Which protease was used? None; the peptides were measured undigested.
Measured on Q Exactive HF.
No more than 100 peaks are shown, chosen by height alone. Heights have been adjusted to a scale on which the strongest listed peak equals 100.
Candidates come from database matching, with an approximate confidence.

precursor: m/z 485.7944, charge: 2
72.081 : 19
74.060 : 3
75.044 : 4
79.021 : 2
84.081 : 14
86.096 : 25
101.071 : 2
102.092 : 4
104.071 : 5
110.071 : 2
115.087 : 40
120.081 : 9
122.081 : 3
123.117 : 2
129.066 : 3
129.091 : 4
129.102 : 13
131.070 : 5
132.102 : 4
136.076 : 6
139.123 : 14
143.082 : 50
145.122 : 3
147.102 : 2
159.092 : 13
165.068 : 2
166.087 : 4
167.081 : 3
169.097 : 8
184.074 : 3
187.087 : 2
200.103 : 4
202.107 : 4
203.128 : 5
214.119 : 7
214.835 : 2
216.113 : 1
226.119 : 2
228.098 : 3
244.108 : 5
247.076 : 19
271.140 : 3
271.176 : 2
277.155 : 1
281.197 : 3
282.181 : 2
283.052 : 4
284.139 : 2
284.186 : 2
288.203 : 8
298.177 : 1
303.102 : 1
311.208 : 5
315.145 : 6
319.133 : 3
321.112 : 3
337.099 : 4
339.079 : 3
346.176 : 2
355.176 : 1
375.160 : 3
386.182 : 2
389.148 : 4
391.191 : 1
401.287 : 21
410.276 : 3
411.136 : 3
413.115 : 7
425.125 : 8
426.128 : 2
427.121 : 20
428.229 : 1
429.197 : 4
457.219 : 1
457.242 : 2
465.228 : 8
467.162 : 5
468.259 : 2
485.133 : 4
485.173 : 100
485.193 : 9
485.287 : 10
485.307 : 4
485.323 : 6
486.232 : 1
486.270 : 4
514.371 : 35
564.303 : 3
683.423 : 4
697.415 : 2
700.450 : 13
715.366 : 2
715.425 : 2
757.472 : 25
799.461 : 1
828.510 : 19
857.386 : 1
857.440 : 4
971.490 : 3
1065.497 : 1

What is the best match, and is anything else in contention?
AAAGWLLRL
Match confidence: very high
Close rivals: none found

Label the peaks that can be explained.
143.082 is b2; 115.087 is a2; 514.371 is y4; 86.096 is imm L/I; 757.472 is y6; 401.287 is y3; 828.510 is y7; 700.450 is y5; 159.092 is imm W; 288.203 is y2; 214.119 is b3; 315.145 is int(AGW); 244.108 is int(GW); 200.103 is int(AAG); 132.102 is y1; 683.423 is y5-NH3; 271.140 is b4; 129.066 is int(AG); 271.176 is y2-NH3; 101.071 is int(AG-CO); 386.182 is int(AAGW); 216.113 is int(GW-CO); 457.219 is b5; 428.229 is int(AGWL)